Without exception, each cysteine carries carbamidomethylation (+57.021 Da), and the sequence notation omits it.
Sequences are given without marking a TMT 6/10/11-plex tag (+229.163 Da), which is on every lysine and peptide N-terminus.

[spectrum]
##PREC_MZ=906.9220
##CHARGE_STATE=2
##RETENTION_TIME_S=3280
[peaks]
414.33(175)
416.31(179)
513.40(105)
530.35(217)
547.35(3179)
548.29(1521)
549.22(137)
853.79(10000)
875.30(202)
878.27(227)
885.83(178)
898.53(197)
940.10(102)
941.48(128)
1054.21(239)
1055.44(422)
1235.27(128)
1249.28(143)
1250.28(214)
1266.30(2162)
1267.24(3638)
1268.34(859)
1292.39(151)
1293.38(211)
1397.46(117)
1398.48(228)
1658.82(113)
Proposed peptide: WYCSNNPDPQFR - high, 90%
Modifications: only the fixed ones
Formula: C78[13C]4H114N21[15N]O23S
Precursor error: +2.3 ppm
Cleavages seen: 2 of 11
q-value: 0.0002
Protein: MORC family CW-type zinc finger protein 3 (MORC3, Q14149)
Position in protein: 433-444
Stretches of unproven order: W1-N6, P7-D8, P9-R12
Peak labels:
547.35  y4
1266.30  b8
548.29  y4 M+1
1054.21  b6
530.35  y4-NH3

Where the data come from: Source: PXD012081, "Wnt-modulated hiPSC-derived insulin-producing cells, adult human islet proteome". Organism: Homo sapiens. Experimental condition: run type: fraction series; material: hiPSC-derived pancreatic endocrine cells and adult pancreatic islets (mixed in TMT pool); extract: basic pH reversed-phase peptide fraction. The digestion used trypsin. Mass spectrometer Orbitrap Fusion, fragmentation CID. Low-resolution MS/MS; allow 0.5 m/z on fragment masses.